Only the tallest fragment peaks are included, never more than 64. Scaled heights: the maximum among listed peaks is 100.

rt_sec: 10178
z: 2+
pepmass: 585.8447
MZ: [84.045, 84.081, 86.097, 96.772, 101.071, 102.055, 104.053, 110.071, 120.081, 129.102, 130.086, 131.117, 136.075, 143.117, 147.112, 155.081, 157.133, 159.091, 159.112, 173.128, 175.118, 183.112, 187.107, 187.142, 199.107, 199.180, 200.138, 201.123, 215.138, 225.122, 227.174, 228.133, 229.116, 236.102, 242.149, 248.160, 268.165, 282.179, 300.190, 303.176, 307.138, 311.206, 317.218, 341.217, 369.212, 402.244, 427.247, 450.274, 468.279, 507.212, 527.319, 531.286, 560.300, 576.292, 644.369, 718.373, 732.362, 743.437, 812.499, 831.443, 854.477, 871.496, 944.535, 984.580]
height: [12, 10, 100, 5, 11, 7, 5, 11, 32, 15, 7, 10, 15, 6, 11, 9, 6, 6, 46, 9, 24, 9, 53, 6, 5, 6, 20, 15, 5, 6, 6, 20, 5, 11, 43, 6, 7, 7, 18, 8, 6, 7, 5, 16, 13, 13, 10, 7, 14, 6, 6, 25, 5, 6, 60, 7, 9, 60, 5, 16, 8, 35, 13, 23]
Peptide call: SVLVQQ[+0.9840]LGGLR, 55%; alternatively SVLQVQ[+0.9840]LGGLR, 40%
Two adjacent residues could be the other way round.
Precursor neutral mass: 1169.675 Da
Annotated peaks under the best match: 175.118 y1, 402.244 y4, 644.369 y6, 871.496 y8, 984.580 y9, 187.107 b2, 300.190 b3, 527.319 b5, 854.477 y8-NH3, 282.179 b3-H2O, 159.112 a2, 228.133 int. LGG, 341.217 int. LVQ, 84.045 imm. Q-NH3, 86.097 imm. L/I, 101.071 imm. Q

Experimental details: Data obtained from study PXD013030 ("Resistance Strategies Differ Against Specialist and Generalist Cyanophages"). Conditions of this sample: organism: Synechococcus; treatment: cyanophage infection. Protease for the digest: trypsin. MS/MS on Q Exactive, fragmentation by HCD.